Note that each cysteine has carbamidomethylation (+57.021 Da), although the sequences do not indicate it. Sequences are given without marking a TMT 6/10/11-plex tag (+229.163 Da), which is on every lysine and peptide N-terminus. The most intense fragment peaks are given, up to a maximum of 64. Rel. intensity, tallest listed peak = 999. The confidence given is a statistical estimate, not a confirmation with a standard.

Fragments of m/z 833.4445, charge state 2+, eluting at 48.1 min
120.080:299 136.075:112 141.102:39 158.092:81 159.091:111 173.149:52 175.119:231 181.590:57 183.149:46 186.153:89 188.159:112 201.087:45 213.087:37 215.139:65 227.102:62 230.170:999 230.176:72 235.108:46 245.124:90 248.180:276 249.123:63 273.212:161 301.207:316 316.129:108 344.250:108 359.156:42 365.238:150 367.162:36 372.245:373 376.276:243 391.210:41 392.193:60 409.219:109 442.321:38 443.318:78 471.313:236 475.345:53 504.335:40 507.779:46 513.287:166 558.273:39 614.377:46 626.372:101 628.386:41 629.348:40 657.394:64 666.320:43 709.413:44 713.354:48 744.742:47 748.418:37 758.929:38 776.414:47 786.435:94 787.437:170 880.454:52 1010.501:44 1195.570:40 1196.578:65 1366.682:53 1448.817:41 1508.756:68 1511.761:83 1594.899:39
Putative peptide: AAVWEITGAEFSR
Est. probability: 99%
Modified residues: only the fixed ones; Precursor error: +1.2 ppm; Share of listed intensity explained: 54%; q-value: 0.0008; Precursor neutral mass: 1664.874 Da
Peak identities:
120.080 Imm-F
158.092 y1-17
159.091 Imm-W
175.119 y1
230.170 whole tag
245.124 y2-17
273.212 a1
301.207 b1
344.250 a2
359.156 int(TGAE)
372.245 b2
391.210 y3-18
392.193 y3-17
409.219 y3
443.318 a3
471.313 b3
657.394 b4
666.320 y6
786.435 b5
880.454 y8
1195.570 y10

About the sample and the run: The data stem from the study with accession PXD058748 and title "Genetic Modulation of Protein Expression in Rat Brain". Sample: Rattus norvegicus. Recorded for this sample: material: whole brain. The peptides result from digestion with trypsin. Instrument: Orbitrap Fusion (fragmentation by HCD).